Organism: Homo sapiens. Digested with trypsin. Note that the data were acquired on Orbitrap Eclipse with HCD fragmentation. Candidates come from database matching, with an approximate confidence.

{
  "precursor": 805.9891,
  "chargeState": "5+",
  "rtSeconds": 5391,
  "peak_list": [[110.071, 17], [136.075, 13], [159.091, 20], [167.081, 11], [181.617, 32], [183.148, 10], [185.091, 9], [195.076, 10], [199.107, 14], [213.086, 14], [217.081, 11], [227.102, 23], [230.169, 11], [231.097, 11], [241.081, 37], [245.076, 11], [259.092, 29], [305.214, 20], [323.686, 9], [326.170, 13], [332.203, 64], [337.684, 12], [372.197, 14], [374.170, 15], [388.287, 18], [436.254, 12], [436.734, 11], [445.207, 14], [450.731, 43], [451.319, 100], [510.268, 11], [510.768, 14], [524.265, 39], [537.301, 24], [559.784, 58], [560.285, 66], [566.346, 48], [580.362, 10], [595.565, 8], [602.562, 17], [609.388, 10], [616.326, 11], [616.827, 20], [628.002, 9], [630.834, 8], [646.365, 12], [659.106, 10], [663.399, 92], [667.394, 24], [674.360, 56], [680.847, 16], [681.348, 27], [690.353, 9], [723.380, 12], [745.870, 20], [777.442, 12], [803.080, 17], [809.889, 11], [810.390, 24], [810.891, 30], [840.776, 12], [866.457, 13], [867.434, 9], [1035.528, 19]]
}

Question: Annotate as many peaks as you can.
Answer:
y1+	451.319
y2+	566.346
y3+	663.399
y3++	332.203
y4+	777.442
y6+	1035.528
b1+	436.254
b2+	537.301
b3+	674.360
b3++	337.684
b5++	450.731
b6++	524.265
b7++	559.784
b8++	616.326
b9++	680.847
b11++	809.889
y3-NH3++	323.686
a3+	646.365
int PD-CO	185.091
int PE-CO	199.107
int PD	213.086
int DE-CO	217.081
int PE	227.102
int EE-CO	231.097
int EE-H2O	241.081
int DE	245.076
int EE	259.092
int PEF	374.170
int PEFA	445.207
imm(H)	110.071
intact tag	305.214
b7++ isotope	560.285

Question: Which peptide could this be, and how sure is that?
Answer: (tmtpro)-MTHPEFAIEEELPRT(ph)PLLDEEEEENPDK(tmtpro)
Reliability: 99%